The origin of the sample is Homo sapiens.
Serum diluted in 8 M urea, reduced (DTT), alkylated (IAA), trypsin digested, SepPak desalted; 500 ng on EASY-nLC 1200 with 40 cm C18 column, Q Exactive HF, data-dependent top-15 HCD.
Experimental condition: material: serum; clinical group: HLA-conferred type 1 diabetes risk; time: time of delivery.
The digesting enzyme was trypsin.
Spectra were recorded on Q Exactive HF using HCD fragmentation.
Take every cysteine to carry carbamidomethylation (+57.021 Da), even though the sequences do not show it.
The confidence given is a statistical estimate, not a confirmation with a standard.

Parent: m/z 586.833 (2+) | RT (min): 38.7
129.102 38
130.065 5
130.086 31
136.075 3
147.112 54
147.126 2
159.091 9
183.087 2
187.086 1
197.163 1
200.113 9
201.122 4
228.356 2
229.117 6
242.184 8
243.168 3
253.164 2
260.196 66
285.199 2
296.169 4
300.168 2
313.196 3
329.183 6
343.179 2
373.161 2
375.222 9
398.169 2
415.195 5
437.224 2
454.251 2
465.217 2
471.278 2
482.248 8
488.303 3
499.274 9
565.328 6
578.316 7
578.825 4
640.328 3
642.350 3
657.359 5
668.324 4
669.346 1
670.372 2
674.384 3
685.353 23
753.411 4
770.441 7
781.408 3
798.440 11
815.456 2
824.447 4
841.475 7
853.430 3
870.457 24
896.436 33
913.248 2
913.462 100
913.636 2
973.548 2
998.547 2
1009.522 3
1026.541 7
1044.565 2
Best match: [+43.0058]-RLWWLDLK (90%)
PTMs: carbamylation on the N-terminus
Molecular formula: C57H85N15O12
Calculated mass: 1171.6502 Da
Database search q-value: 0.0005
Protein's organism: Homo sapiens
Precursor neutral mass: 1171.651 Da
Stretches of unproven order: none
Peak assignments: 913.46 = b6, 260.20 = y2, 147.11 = y1, 129.10 = y1-18, 896.44 = b6-17, 130.09 = y1-17, 685.35 = b4, 798.44 = b5, 375.22 = y3, 159.09 = immonium W, 499.27 = b3, 200.11 = b1, 242.18 = y2-18, 482.25 = b3-17, 578.32 = precursor-17^2, 770.44 = a5, 1026.54 = b7, 329.18 = y5-17^2, 229.12 = int. LD, 657.36 = y5-17, 415.20 = int. WLD, 201.12 = int. LD-28, 296.17 = b2-17, 668.32 = b4-17, 488.30 = y4, 243.17 = y2-17, 674.38 = y5, 781.41 = b5-17, 1009.52 = b7-17, 313.20 = b2, 343.18 = b4^2, 471.28 = a3, 300.17 = int. LW, 998.55 = a7, 973.55 = y7, 373.16 = int. WW, 285.20 = a2